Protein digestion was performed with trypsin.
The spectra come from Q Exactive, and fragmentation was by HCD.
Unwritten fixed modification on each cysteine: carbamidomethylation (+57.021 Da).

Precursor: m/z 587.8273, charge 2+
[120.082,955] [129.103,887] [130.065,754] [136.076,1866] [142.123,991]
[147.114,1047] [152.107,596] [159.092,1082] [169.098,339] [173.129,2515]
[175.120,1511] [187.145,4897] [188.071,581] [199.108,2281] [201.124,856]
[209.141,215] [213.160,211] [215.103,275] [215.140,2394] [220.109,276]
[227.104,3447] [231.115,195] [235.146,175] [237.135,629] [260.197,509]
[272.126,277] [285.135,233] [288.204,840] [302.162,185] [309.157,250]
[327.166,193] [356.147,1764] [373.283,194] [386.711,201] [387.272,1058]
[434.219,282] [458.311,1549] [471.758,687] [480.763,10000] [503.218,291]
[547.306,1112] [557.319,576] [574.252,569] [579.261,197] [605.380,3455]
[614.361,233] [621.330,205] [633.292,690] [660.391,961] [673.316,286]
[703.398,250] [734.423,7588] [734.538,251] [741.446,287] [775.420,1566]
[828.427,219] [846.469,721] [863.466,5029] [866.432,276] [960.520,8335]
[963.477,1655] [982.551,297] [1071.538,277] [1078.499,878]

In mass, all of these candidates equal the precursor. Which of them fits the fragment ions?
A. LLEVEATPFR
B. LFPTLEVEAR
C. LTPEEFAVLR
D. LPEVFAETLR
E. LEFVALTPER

C.

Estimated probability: 0.99
Assigned peaks: 480.763 y(8)(2+), 960.520 y(8), 734.423 y(6), 863.466 y(7), 187.145 a(2), 605.380 y(5), 227.104 internal-PE, 215.140 b(2), 199.108 internal-TP, 356.147 internal-PEE, 458.311 y(4), 175.120 y(1), 387.272 y(3), 120.082 immonium F, 288.204 y(2), 471.758 y(8)-H2O(2+), 574.252 internal-PEEFA, 503.218 internal-PEEF, 213.160 internal-VL